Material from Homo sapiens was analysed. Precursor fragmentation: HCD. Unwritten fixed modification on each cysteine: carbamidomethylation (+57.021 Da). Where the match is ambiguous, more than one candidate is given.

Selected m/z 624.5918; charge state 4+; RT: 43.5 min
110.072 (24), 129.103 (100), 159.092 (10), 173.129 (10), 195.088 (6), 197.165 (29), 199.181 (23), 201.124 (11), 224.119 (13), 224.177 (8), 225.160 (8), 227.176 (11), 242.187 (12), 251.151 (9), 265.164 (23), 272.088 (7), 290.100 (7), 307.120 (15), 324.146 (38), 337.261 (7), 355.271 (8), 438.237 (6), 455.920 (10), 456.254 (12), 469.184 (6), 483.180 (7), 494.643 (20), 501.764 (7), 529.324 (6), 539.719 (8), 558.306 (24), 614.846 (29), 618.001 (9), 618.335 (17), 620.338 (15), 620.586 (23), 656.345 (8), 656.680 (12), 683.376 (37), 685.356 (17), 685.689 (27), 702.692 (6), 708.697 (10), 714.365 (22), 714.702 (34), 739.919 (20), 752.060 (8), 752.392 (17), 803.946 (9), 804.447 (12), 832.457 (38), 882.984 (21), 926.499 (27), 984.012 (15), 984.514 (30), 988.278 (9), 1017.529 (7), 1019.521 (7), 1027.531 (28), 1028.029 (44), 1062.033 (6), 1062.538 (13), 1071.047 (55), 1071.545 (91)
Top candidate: KIISSDSTGQLHLLMVNETRPR
Probability correct: 99%
Alternatives: -
Mods: none | Precursor mass error: +2.2 ppm | Share of listed intensity explained: 75% | From protein: Diphthine methyltransferase (DPH7, Q9BTV6) | Measured neutral mass: 2494.338 Da | Residues whose order the peaks leave open: K1-I2, S5-D6, T8-G9, M15-E18, T19-R22
Peak assignments:
y19++ iso1 1071.55
y19++ 1071.05
y18++ iso1 1028.03
parent+++ 832.46
y11++ 683.38
y19+++ iso1 714.70
y8-H2O 984.51
y10++ 614.85
y18++ 1027.53
y16++ 926.50
y18+++ iso1 685.69
y9++ 558.31
imm. H 110.07
parent-NH3++++ iso1 620.59
int. II-CO 199.18
y4++ 265.16
y19+++ 714.37
y15++ 882.98
y12++ 739.92
y16+++ iso1 618.34
y20+++ iso1 752.39
y18+++ 685.36
b18++ 984.01
parent-NH3++++ 620.34
y19-NH3++ 1062.54
b2 242.19
y11+++ iso1 456.25
y13++ iso1 804.45
b18+++ iso1 656.68
int. IS 201.12
int. II 227.18
int. IS-CO 173.13
y11+++ 455.92
y13++ 803.95
y16+++ 618.00
int. LH 251.15
b18+++ 656.35
b2-H2O 224.18
y20+++ 752.06
b3 355.27
b2-NH3 225.16
y8++ 501.76
b3-H2O 337.26
int. SSD-H2O 272.09
int. SSD 290.10
b10 1017.53
y19-H2O++ 1062.03